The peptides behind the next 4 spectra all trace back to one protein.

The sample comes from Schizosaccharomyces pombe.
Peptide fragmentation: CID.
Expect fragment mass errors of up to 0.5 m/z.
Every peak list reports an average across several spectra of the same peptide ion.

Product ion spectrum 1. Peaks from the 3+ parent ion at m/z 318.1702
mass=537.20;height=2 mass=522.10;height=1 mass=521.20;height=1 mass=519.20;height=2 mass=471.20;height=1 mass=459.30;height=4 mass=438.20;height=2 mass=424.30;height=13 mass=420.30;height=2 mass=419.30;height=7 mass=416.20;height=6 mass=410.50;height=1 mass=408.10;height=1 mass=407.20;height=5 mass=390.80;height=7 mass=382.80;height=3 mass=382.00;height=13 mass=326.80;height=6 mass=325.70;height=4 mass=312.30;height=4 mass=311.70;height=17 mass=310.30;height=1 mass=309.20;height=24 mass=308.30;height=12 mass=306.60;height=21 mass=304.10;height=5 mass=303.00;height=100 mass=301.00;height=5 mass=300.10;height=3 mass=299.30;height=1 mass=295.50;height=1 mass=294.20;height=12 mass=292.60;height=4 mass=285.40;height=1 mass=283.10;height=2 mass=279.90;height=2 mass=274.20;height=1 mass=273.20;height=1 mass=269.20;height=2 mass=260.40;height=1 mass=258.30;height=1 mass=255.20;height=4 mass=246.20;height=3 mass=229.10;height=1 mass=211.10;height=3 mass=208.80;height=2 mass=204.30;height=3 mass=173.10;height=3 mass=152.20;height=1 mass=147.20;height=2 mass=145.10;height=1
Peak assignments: y2+ +AR = 246.20, y3+ +G = 303.00, y4+ +I = 416.20, y6++ +HV = 326.80, y7++ +Q = 390.80, y8++ +G = 419.30, b2+ +DG = 173.10, b3+ +Q = 301.00, b5+ +HV = 537.20, b5++ = 269.20, b6++ +I = 325.70
Best candidate: DGQHVIGAR (prob. 99%)

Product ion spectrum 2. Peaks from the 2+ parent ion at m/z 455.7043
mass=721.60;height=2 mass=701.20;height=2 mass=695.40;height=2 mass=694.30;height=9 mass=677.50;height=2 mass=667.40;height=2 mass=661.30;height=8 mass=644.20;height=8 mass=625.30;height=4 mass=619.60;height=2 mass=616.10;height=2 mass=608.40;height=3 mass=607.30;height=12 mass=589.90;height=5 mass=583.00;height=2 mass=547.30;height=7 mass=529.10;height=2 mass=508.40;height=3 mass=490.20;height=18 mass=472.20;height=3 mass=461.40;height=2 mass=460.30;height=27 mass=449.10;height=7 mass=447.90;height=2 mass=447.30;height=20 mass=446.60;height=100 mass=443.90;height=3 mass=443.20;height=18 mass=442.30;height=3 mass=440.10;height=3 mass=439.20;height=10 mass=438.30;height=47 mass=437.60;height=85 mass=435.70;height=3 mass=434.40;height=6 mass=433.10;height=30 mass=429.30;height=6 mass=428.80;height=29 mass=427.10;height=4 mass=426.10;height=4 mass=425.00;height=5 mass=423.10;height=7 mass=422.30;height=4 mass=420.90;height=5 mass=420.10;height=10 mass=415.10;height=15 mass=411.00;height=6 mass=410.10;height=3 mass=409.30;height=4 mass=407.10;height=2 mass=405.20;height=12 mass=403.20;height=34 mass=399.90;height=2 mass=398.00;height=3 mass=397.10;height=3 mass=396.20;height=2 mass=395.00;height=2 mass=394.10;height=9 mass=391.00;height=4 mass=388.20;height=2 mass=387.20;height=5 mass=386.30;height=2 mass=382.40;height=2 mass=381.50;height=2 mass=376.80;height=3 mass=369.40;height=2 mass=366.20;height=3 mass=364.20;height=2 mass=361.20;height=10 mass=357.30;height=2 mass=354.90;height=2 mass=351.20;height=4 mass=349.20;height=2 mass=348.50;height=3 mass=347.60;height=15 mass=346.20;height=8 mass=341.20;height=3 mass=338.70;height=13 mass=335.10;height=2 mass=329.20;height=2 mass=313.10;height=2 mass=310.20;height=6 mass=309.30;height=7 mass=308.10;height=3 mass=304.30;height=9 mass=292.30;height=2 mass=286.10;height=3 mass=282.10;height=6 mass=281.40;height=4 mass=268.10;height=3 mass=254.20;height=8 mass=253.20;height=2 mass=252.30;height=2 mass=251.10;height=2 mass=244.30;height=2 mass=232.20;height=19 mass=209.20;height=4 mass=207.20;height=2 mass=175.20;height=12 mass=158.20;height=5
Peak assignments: y1+ +R = 175.20, y2+ +G = 232.20, y3+ +N = 346.20, y4+ +G = 403.20, y5+ +G = 460.30, y6+ +F = 607.30, y7+ +S = 694.30, y3-NH3+ = 329.20, y5-NH3+ = 443.20, b3-H2O+ = 286.10, b5-H2O+ = 490.20, b6-H2O+ = 547.30, b7-H2O+ = 661.30, y6++ or b3+ = 304.30, precursor-H2O++ = 446.60, y5+ iso1 = 461.40, y6+ iso1 = 608.40, y7+ iso1 = 695.40
Best candidate: ESSFGGNGR (prob. 99%)

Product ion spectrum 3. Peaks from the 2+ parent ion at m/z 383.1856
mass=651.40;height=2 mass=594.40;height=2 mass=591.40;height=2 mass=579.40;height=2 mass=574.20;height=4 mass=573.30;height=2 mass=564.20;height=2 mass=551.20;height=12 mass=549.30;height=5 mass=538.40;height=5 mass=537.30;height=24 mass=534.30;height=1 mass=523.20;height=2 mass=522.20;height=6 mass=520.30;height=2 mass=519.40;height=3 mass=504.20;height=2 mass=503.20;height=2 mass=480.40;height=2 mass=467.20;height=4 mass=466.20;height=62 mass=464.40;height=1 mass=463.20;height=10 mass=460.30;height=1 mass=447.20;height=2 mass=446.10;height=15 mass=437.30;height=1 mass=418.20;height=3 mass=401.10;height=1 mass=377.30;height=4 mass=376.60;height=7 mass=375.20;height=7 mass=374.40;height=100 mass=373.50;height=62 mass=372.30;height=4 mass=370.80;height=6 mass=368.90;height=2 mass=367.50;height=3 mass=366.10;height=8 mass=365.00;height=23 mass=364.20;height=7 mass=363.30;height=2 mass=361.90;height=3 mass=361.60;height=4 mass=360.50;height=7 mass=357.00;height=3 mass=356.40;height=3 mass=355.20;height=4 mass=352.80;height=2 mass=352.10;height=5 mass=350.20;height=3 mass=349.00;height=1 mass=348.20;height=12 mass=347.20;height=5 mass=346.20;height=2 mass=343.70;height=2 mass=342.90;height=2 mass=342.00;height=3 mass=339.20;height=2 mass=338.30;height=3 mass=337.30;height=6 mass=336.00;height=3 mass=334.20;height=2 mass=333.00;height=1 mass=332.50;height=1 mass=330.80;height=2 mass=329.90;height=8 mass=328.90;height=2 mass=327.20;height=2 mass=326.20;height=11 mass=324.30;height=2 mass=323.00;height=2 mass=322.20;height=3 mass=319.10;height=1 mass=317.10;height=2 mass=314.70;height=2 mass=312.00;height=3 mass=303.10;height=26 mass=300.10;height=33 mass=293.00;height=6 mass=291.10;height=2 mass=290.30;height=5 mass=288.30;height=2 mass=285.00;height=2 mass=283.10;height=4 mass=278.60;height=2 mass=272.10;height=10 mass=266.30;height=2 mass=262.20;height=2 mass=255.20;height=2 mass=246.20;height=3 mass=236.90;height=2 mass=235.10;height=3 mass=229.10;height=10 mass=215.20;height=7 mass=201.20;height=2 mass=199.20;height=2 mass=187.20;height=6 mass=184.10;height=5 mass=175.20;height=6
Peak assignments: y1+ +R = 175.20, y2+ +A = 246.20, y3+ +G = 303.10, y4+ +Y = 466.20, y5+ +A = 537.30, y6+ +N = 651.40, y6++ = 326.20, b3+ +GGN = 229.10, b4+ +A = 300.10, b5+ +Y = 463.20, b4-NH3+ = 283.10, b5-NH3+ = 446.10, b6-NH3+ = 503.20, b7-NH3+ = 574.20, a4+ = 272.10, precursor-H2O++ = 374.40, b5-NH3+ iso1 = 447.20, b5+ iso1 = 464.40, y4+ iso1 = 467.20, y5+ iso1 = 538.40
Best candidate: GGNAYGAR (prob. 99%)

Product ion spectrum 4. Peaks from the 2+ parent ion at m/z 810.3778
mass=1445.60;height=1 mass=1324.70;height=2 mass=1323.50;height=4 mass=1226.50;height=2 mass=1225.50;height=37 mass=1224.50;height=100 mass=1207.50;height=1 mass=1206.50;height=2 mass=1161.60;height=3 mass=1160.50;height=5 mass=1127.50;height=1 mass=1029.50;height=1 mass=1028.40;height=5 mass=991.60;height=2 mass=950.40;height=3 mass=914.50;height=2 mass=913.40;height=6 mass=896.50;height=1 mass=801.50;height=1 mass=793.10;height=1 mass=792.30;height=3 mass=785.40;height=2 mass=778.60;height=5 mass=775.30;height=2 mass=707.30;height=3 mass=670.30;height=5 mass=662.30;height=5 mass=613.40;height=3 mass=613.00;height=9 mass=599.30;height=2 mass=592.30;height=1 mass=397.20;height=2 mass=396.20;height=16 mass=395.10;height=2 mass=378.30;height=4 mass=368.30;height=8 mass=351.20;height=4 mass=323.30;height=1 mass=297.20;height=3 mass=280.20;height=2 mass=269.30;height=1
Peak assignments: y5+ = 599.30, y6+ +A = 670.30, y7+ +D = 785.40, y8+ +Q = 913.40, y9+ +D = 1028.40, y11+ +PV = 1224.50, y11++ = 613.00, y12+ +V = 1323.50, y12++ = 662.30, b4+ = 297.20, b5+ +V = 396.20, b7+ +PV = 592.30, b8+ +D = 707.30, b10+ +QD = 950.40, b15+ = 1445.60, y11-H2O+ = 1206.50, b4-NH3+ = 280.20, a5+ = 368.30, b5+ iso1 = 397.20, y8+ iso1 = 914.50, y9+ iso1 = 1029.50, y12+ iso1 = 1324.70
Best candidate: GPAAVPVDQDAGM[+15.9949]GYR (prob. 99%)

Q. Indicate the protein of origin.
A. ATP-dependent RNA helicase ded1 (ded1, O13370).

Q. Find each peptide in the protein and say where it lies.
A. DGQHVIGAR (118-126), GPAAVPVDQDAGMGYR (235-250), ESSFGGNGR (566-574), GGNAYGAR (585-592).

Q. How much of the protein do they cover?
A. 42 of 636 amino acid residues (7%).